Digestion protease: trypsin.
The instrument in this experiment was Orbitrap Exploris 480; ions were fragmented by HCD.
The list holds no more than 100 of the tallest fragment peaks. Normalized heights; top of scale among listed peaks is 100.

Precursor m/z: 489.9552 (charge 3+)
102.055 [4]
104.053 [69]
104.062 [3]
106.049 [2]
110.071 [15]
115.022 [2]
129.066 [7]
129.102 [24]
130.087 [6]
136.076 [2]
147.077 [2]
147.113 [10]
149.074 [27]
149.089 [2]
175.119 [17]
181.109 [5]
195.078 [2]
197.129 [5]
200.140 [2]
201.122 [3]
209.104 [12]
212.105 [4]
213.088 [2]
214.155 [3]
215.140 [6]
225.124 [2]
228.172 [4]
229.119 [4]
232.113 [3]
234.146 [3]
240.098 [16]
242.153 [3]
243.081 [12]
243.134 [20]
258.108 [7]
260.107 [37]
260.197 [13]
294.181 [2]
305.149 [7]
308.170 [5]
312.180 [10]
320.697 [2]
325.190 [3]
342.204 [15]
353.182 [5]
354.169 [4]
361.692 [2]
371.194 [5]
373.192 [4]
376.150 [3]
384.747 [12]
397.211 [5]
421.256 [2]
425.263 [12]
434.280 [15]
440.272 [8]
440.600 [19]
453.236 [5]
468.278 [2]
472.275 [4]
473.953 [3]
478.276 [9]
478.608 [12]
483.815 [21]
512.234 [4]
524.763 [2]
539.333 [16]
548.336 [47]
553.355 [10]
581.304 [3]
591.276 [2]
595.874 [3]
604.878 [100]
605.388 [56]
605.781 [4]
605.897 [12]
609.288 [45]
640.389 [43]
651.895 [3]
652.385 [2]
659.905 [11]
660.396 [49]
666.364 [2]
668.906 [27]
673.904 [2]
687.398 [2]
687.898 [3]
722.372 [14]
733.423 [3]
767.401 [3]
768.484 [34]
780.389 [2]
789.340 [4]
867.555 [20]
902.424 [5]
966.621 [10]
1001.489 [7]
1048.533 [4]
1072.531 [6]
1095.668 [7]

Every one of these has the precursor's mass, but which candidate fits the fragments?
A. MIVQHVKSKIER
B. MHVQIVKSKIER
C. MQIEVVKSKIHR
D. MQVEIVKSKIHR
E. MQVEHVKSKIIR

Option: C; peptide: MQIEVVKSKIHR. Match counts for b and y ions: 2 for A, 2 for B, 18 for C, 13 for D and 4 for E.

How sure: 0.99
Ion assignments:
  102.055 immonium E
  104.053 immonium M
  110.071 immonium H
  175.119 y1
  201.122 internal EV-CO
  215.140 internal IE-CO
  225.124 internal IE-H2O
  228.172 internal VK
  229.119 internal EV
  232.113 a2
  243.081 b2-NH3
  243.134 internal IE
  260.107 b2
  312.180 y2
  320.697 y5 2+
  342.204 internal IEV
  373.192 b3
  384.747 y6 2+
  425.263 y3
  434.280 y7 2+
  483.815 y8 2+
  539.333 y9-H2O 2+
  548.336 y9 2+
  553.355 y4
  595.874 y10-H2O 2+
  604.878 y10 2+
  640.389 y5
  659.905 y11-H2O 2+
  660.396 y11-NH3 2+
  668.906 y11 2+
  768.484 y6
  867.555 y7
  966.621 y8
  1095.668 y9
Probably co-isolated: EQLPDYSK/2 at m/z 490.24, with y1 147.113, y2 234.146, b2 258.108, b3 371.194, y3 397.211, y4 512.234, y5 609.288, y6 722.372